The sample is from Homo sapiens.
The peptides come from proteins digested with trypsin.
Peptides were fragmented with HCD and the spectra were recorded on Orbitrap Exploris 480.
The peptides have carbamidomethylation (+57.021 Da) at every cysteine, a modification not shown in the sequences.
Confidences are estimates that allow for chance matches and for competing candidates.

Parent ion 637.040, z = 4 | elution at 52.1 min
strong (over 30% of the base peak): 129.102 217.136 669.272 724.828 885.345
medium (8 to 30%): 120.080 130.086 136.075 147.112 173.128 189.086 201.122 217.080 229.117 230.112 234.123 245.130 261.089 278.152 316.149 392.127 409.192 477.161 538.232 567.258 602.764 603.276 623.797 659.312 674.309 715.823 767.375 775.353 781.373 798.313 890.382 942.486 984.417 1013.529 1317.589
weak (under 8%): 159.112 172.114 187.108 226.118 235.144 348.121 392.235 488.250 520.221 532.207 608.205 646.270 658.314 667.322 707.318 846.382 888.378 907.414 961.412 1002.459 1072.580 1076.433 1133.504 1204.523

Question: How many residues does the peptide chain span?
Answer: The peptide has 22 residues.

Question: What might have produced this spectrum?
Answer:
- MLKDDATDKDLSDLVSEMEMMK	99%

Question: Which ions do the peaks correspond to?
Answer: 129.102 y1-18; 130.086 y1-17; 147.112 y1; 159.112 int. VS-28; 173.128 int. LS-28; 187.108 int. VS; 189.086 int. TD-28; 201.122 int. LS; 217.080 int. TD; 217.136 a2; 229.117 int. DL; 245.130 b2; 261.089 int. EM; 278.152 y2; 316.149 int. DLS; 348.121 int. SEM; 392.127 int. MEM; 409.192 y3; 477.161 int. SEME; 488.250 b4; 520.221 y4-18; 538.232 y4; 567.258 b10(2+); 603.276 b5; 623.797 b11(2+); 658.314 b12-18(2+); 667.322 b12(2+); 669.272 y5; 674.309 b6; 715.823 b13-18(2+); 724.828 b13(2+); 775.353 b7; 781.373 b14(2+); 798.313 y6; 885.345 y7; 890.382 b8; 984.417 y8; 1133.504 b10

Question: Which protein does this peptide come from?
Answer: Fibroblast growth factor receptor 3 (FGFR3, P22607), residues 509 to 530.

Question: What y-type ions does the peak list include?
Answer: y1, y2, y3, y4, y5, y6, y7 and y8.

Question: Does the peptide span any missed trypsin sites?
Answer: 2 skipped, after K3 and K9.

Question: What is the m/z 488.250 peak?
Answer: For m/z 488.250, the assignment is b4: the first 4 residues (MLKD), charge 1+.